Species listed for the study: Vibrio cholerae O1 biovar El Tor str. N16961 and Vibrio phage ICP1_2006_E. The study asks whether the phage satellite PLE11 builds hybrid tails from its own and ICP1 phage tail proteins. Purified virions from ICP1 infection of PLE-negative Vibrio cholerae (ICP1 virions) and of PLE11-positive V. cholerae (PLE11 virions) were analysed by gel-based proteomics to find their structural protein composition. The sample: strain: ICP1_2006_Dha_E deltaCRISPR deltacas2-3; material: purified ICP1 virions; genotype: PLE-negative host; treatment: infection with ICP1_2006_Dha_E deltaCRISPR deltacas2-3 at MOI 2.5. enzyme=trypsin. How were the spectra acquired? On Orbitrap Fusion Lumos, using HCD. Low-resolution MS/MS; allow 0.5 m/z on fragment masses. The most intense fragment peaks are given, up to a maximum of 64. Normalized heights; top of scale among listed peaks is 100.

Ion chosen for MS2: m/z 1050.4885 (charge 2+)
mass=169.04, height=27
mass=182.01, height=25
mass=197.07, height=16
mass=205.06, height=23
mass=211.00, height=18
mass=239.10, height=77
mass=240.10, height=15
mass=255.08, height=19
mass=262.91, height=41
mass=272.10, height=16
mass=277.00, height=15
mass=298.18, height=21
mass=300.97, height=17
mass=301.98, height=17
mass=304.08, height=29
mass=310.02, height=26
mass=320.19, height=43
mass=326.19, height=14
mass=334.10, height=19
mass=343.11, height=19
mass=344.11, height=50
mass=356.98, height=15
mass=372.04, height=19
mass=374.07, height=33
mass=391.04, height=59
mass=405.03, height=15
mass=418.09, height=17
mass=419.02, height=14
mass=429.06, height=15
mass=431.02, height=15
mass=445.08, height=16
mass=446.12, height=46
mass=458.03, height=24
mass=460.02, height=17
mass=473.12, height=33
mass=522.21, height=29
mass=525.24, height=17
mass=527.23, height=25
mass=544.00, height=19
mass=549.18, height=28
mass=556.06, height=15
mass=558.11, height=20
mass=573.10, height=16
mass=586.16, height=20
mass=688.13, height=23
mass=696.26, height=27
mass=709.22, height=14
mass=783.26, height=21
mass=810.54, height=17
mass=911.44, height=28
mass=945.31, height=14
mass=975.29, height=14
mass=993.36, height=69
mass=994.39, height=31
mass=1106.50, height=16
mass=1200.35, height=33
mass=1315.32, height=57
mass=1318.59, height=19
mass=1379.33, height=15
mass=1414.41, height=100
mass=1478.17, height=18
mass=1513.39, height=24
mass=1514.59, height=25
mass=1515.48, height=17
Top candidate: DM[+15.9949]AGMPVM[+15.9949]ELPLSFMEAAK
Confidence: 98%
Formula: C90H146N20O29S4
Calculated mass: 2098.9447 Da
Error: +8.4 ppm
Explained intensity: 21%
Cleavages seen: 10 of 18
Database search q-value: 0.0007
Protein: Uncharacterized protein ORF127 (ORF127, F1D1F0)
Measured neutral mass: 2098.962 Da
Peak assignments:
mass=169.04, height=27 [?]
mass=182.01, height=25 [?]
mass=197.07, height=16 [?]
mass=205.06, height=23 [?]
mass=211.00, height=18 [?]
mass=239.10, height=77 [?]
mass=240.10, height=15 [?]
mass=255.08, height=19 [?]
mass=262.91, height=41 [b2]
mass=272.10, height=16 [y3-17]
mass=277.00, height=15 [?]
mass=298.18, height=21 [?]
mass=300.97, height=17 [?]
mass=301.98, height=17 [?]
mass=304.08, height=29 [?]
mass=310.02, height=26 [?]
mass=320.19, height=43 [?]
mass=326.19, height=14 [?]
mass=334.10, height=19 [b3]
mass=343.11, height=19 [?]
mass=344.11, height=50 [?]
mass=356.98, height=15 [?]
mass=372.04, height=19 [?]
mass=374.07, height=33 [?]
mass=391.04, height=59 [b4]
mass=405.03, height=15 [?]
mass=418.09, height=17 [y4]
mass=419.02, height=14 [?]
mass=429.06, height=15 [?]
mass=431.02, height=15 [?]
mass=445.08, height=16 [?]
mass=446.12, height=46 [?]
mass=458.03, height=24 [?]
mass=460.02, height=17 [?]
mass=473.12, height=33 [?]
mass=522.21, height=29 [b5]
mass=525.24, height=17 [?]
mass=527.23, height=25 [?]
mass=544.00, height=19 [?]
mass=549.18, height=28 [y5]
mass=556.06, height=15 [?]
mass=558.11, height=20 [?]
mass=573.10, height=16 [?]
mass=586.16, height=20 [?]
mass=688.13, height=23 [?]
mass=696.26, height=27 [y6]
mass=709.22, height=14 [?]
mass=783.26, height=21 [y7]
mass=810.54, height=17 [?]
mass=911.44, height=28 [?]
mass=945.31, height=14 [?]
mass=975.29, height=14 [?]
mass=993.36, height=69 [y9]
mass=994.39, height=31 [?]
mass=1106.50, height=16 [y10]
mass=1200.35, height=33 [?]
mass=1315.32, height=57 [?]
mass=1318.59, height=19 [?]
mass=1379.33, height=15 [?]
mass=1414.41, height=100 [?]
mass=1478.17, height=18 [?]
mass=1513.39, height=24 [?]
mass=1514.59, height=25 [?]
mass=1515.48, height=17 [?]